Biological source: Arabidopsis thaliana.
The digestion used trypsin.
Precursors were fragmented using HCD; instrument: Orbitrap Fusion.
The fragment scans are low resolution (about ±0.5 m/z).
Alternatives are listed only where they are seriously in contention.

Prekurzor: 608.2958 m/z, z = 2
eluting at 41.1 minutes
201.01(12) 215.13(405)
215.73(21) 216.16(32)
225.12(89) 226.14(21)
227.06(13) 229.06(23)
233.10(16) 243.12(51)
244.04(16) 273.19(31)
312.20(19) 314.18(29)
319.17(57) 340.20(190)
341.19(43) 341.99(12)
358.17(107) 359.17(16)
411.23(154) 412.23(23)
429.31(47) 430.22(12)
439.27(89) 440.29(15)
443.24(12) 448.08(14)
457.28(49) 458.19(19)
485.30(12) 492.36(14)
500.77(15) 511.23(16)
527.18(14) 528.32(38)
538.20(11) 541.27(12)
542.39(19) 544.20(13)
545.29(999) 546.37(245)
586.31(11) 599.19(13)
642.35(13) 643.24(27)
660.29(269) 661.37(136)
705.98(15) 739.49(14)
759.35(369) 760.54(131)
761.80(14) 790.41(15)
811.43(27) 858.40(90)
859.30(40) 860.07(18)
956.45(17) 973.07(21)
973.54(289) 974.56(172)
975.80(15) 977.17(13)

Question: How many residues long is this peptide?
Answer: 11 residues in total.

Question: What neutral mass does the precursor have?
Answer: Result 1214.577 Da; calc: (m/z − 1.00728) × 2.

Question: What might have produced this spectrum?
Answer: {"EIDVVDPESGR": 0.99}

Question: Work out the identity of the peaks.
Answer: 215.13 a2, 225.12 b2-H2O, 243.12 b2, 273.19 y5++, 319.17 y3, 340.20 b3-H2O, 358.17 b3, 359.17 b3 isotope, 429.31 a4, 439.27 b4-H2O, 440.29 b4-H2O isotope, 457.28 b4, 458.19 b4 isotope, 545.29 y5, 546.37 y5 isotope, 660.29 y6, 661.37 y6 isotope, 759.35 y7, 760.54 y7 isotope, 858.40 y8, 859.30 y8 isotope, 973.54 y9, 974.56 y9 isotope

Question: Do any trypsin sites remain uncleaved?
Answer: It has none.

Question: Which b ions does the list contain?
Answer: b2, b3 and b4.

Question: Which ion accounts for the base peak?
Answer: What appears at m/z 545.29 is y5, namely the last 5 residues (PESGR), charge 1+.

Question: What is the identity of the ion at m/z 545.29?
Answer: m/z 545.29, ion y5, the last 5 residues (PESGR), charge 1+.